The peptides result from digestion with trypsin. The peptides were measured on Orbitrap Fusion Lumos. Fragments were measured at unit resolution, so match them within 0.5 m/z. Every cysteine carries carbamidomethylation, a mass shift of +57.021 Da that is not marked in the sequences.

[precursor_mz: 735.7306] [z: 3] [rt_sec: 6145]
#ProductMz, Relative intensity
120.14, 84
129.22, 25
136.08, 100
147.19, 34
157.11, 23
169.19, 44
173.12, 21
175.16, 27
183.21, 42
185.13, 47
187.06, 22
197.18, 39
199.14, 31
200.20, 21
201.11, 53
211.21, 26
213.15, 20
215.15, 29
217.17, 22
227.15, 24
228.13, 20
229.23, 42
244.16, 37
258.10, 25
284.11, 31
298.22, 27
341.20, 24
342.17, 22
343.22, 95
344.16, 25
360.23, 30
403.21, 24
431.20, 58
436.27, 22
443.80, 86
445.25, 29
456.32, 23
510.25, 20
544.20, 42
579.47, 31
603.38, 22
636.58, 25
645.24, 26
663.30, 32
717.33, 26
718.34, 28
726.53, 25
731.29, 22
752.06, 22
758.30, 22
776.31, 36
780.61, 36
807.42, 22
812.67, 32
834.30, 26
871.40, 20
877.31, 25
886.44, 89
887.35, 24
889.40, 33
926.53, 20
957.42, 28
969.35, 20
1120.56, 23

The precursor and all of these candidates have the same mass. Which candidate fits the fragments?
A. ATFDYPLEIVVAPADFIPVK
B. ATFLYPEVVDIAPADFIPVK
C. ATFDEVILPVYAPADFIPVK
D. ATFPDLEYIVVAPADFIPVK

The answer is C, ATFDEVILPVYAPADFIPVK.

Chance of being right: 98%
Matched peaks:
- imm. F, 120.14
- imm. Y, 136.08
- y1, 147.19
- b2, 173.12
- y3, 343.22
- y8^2, 443.80
- y4, 456.32
- y5, 603.38
- b6-18, 645.24
- b6, 663.30
- y6, 718.34
- b7-18, 758.30
- b7, 776.31
- b8-18, 871.40
- y8, 886.44
- y8 isotope, 887.35
- b8, 889.40
- y9, 957.42
- y10, 1120.56